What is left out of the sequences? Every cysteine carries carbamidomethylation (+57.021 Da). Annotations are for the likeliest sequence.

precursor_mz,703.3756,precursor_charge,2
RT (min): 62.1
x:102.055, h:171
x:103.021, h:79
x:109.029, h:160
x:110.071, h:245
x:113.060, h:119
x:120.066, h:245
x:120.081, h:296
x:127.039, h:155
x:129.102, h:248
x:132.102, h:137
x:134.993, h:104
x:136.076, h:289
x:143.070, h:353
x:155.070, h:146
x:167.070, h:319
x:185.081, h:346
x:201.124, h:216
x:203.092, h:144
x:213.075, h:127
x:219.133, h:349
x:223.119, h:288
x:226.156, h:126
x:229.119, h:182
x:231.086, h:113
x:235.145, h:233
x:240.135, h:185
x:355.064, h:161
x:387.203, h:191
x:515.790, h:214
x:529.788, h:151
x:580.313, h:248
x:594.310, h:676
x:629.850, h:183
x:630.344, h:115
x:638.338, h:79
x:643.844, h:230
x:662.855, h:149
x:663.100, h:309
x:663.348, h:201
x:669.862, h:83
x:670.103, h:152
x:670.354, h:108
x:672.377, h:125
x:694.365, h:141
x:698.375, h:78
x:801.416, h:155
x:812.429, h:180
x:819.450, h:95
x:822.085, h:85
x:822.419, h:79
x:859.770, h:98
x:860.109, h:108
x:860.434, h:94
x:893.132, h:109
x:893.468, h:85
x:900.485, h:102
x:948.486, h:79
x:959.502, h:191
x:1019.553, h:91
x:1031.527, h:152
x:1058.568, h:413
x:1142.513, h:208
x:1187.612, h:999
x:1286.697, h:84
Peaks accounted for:
b10: 1187.612
y5: 594.310
b9: 1058.568
y2: 219.133
immonium F: 120.081
y1: 120.066
b11++: 643.844
y2-H2O: 201.124
b8: 959.502
b3: 387.203
b2: 240.135
b7: 812.429
y1-H2O: 102.055
b9++: 529.788
p-H2O++: 694.365
int(PKAEFV): 672.377
Match: [-17.0265]-QKFPKAEFVEVT
Estimated confidence: near certain, 99%
Could also be: none found
Mods: cyclisation to pyroglutamate on the N-terminus; Molecular formula: C67H100N14O19; Explained intensity: 38%; Cleavages seen: 7 of 11; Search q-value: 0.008; Protein: Albumin (ALB, P02769); Position in protein: 244-255; Stretches of unproven order: Q1-K2, P4-E7

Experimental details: Material from Homo sapiens was analysed. Experimental condition: genotype: CPE knockout. No protease was used to prepare these peptides. The instrument used was Orbitrap Exploris 480.